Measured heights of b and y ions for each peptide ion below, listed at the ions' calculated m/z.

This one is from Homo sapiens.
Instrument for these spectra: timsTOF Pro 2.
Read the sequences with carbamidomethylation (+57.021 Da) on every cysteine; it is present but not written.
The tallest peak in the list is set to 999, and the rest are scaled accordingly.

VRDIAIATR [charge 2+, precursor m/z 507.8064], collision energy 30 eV
256.177  905 <b2+> / 347.204  858 <y3+> / 371.204  129 <b3+> / 460.288  552 <y4+> / 484.288  646 <b4+>
531.325  740 <y5+> / 555.325  999 <b5+> / 644.409  823 <y6+> / 668.409  529 <b6+> / 739.446  670 <b7+>
759.436  694 <y7+> / 840.494  353 <b8+>

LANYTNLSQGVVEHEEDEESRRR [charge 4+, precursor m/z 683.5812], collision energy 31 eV
299.171  134 <b3+> / 416.723  546 <y6++> / 462.235  443 <b4+> / 538.758  679 <y8++> / 603.279  422 <y9++>
671.808  278 <y10++> / 677.325  103 <b6+> / 736.330  690 <y11++> / 785.864  999 <y12++> / 863.909  525 <y14++>
877.441  206 <b8+> / 927.938  577 <y15++> / 971.454  103 <y16++> / 1027.996  103 <y17++> / 1085.018  577 <y18++>
1135.541  268 <y19++>

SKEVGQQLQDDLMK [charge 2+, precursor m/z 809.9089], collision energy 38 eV
345.177  328 <b3+> / 391.237  999 <y3+> / 444.245  969 <b4+> / 501.267  507 <b5+> / 506.264  149 <y4+>
621.291  656 <y5+> / 629.325  164 <b6+> / 749.350  388 <y6+> / 757.384  164 <b7+> / 862.434  179 <y7+>
990.492  686 <y8+> / 1118.551  194 <y9+> / 1175.573  552 <y10+> / 1228.580  328 <b11+> / 1274.641  373 <y11+>
1341.664  358 <b12+> / 1403.683  164 <y12+> / 1472.705  388 <b13+>

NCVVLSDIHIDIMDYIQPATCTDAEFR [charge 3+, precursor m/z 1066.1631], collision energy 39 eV
275.081  198 <b2+> / 322.187  333 <y2+> / 374.149  365 <b3+> / 451.230  174 <y3+> / 473.218  325 <b4+>
522.267  198 <y4+> / 584.259  999 <y10++> / 586.302  238 <b5+> / 637.294  301 <y5+> / 648.288  753 <y11++>
690.353  95 <b12++> / 738.342  254 <y6+> / 788.361  230 <b7+> / 813.387  500 <b14++> / 894.918  491 <b15++>
898.372  79 <y7+> / 951.460  174 <b16++> / 999.420  278 <y8+> / 1015.490  389 <b17++> / 1070.457  182 <y9+>
1150.058  357 <b20++> / 1151.588  87 <b10+> / 1167.510  642 <y10+> / 1295.568  87 <y11+> / 1306.094  507 <y22++>
1408.653  412 <y12+> / 1412.170  95 <y24++> / 1438.151  198 <b25++> / 1461.704  254 <y25++> / 1511.685  262 <b26++>

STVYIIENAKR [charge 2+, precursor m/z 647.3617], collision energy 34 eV
288.155  847 <b3+> / 488.294  977 <y4+> / 617.337  239 <y5+> / 730.421  999 <y6+> / 843.505  999 <y7+>
1006.568  565 <y8+>

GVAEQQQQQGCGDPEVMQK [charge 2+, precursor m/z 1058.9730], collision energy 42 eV
275.171  389 <y2+> / 357.177  185 <b4+> / 406.212  999 <y3+> / 485.235  204 <b5+> / 505.280  759 <y4+>
613.294  870 <b6+> / 731.376  962 <y6+> / 869.411  647 <b8+> / 903.424  481 <y8+> / 997.470  426 <b9+>
1120.476  204 <y10+> / 1214.522  222 <b11+> / 1248.535  721 <y11+> / 1271.543  222 <b12+> / 1376.593  740 <y12+>
1386.570  721 <b13+>

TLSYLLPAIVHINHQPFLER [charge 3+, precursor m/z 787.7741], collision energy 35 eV
215.139  363 <b2+> / 302.171  265 <b3+> / 304.162  281 <y2+> / 417.246  245 <y3+> / 463.746  400 <y7++>
465.234  208 <b4+> / 577.309  45 <y9++> / 578.318  416 <b5+> / 645.839  550 <y10++> / 661.367  290 <y5+>
691.403  41 <b6+> / 695.373  334 <y11++> / 787.434  102 <y13++> / 788.455  273 <b7+> / 789.425  147 <y6+>
835.960  999 <y14++> / 892.502  465 <y15++> / 926.484  86 <y7+> / 949.044  171 <y16++> / 1030.576  212 <y17++>
1040.527  224 <y8+> / 1074.092  432 <y18++> / 1153.611  49 <y9+> / 1290.670  351 <y10+> / 1389.739  151 <y11+>
1502.823  122 <y12+> / 1670.912  188 <y14+>

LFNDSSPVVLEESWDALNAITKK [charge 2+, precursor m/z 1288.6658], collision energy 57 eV
490.230  656 <b4+> / 787.504  999 <y7+> / 858.541  215 <y8+> / 860.415  245 <b8+> / 1072.567  98 <b10+>
1246.679  460 <y11+> / 1617.848  108 <y14+>

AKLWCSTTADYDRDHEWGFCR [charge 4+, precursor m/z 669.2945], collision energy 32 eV
313.223  237 <b3+> / 335.150  865 <y2+> / 482.218  556 <y3+> / 496.214  247 <y7++> / 499.303  433 <b4+>
539.240  546 <y4+> / 631.778  721 <y9++> / 659.333  124 <b5+> / 689.291  134 <y10++> / 725.319  999 <y5+>
746.365  288 <b6+> / 828.336  103 <y12++> / 842.375  433 <b14++> / 847.413  288 <b7+> / 854.361  247 <y6+>
863.855  598 <y13++> / 910.905  247 <b15++> / 914.379  494 <y14++> / 964.903  608 <y15++> / 975.426  525 <b16++>
991.420  309 <y7+> / 1008.419  618 <y16++> / 1019.498  443 <b9+> / 1088.434  546 <y17++> / 1181.474  113 <y18++>

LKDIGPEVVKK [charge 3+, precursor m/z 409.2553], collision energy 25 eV
242.186  754 <b2+> / 275.208  471 <y2+> / 357.213  528 <b3+> / 374.276  434 <y3+> / 473.345  999 <y4+>
527.319  622 <b5+> / 556.837  207 <y10++> / 602.387  189 <y5+> / 699.440  848 <y6+>

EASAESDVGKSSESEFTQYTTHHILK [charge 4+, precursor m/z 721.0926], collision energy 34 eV
288.119  448 <b3+> / 373.281  615 <y3+> / 374.727  692 <y6++> / 506.782  807 <y8++> / 621.336  307 <y10++>
910.944  960 <y15++> / 1047.019  615 <y18++> / 1096.553  999 <y19++> / 1197.582  154 <y21++>

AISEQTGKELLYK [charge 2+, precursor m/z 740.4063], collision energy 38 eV
272.160  375 <b3+> / 310.176  319 <y2+> / 401.203  402 <b4+> / 423.260  333 <y3+> / 529.262  597 <b5+>
536.344  874 <y4+> / 630.309  139 <b6+> / 665.387  319 <y5+> / 687.331  486 <b7+> / 815.426  333 <b8+>
850.503  846 <y7+> / 944.468  153 <b9+> / 951.551  166 <y8+> / 1079.609  888 <y9+> / 1170.636  999 <b11+>
1208.652  139 <y10+> / 1295.684  666 <y11+> / 1333.700  930 <b12+> / 1408.768  541 <y12+>

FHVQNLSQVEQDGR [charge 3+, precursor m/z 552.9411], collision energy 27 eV
256.634  333 <b4++> / 413.714  666 <b7++> / 475.226  971 <y4+> / 604.269  999 <y5+> / 626.305  139 <b5+>
918.428  153 <y8+> / 954.479  541 <b8+>